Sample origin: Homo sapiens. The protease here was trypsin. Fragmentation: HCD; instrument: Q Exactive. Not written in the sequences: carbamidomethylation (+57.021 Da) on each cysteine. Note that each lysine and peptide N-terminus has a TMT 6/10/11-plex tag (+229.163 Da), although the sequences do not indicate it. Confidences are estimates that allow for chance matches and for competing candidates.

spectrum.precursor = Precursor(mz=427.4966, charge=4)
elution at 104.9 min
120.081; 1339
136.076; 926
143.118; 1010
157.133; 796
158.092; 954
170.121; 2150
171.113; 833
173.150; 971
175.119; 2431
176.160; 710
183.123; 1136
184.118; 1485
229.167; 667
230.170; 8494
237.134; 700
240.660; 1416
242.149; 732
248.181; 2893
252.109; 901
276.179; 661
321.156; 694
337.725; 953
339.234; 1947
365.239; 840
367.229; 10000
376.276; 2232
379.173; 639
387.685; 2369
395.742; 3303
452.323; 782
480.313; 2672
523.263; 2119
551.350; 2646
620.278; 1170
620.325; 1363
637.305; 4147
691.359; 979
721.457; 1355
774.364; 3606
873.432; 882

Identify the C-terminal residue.
Arginine, R.

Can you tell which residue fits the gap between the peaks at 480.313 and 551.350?
Gap 71.037: alanine (A), residue mass 71.037.

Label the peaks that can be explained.
175.12 [y(1)], 523.26 [y(4)], 637.31 [y(5)], 774.36 [y(6)], 387.69 [y(6)(2+)], 873.43 [y(7)], 367.23 [b(1)], 184.12 [b(1)(2+)], 480.31 [b(2)], 240.66 [b(2)(2+)], 551.35 [b(3)], 276.18 [b(3)(2+)], 721.46 [b(5)], 158.09 [y(1)-NH3], 321.16 [y(2)-NH3], 620.28 [y(5)-NH3], 379.17 [y(6)-NH3(2+)], 339.23 [a(1)], 452.32 [a(2)], 143.12 [int. IG-CO], 171.11 [int. IG], 237.13 [int. VH], 242.15 [int. AIG], 252.11 [int. HN], 136.08 [immonium Y], 230.17 [whole tag]

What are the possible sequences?
HLAIGLVHNGQYR (0.99)

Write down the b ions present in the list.
b1, b2, b3 and b5.

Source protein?
Complement C1q tumor necrosis factor-related protein 2 (C1QTNF2, Q9BXJ5), residues 207 to 219; the same sequence is also encoded elsewhere (other genes: 1).

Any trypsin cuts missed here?
No missed cleavages.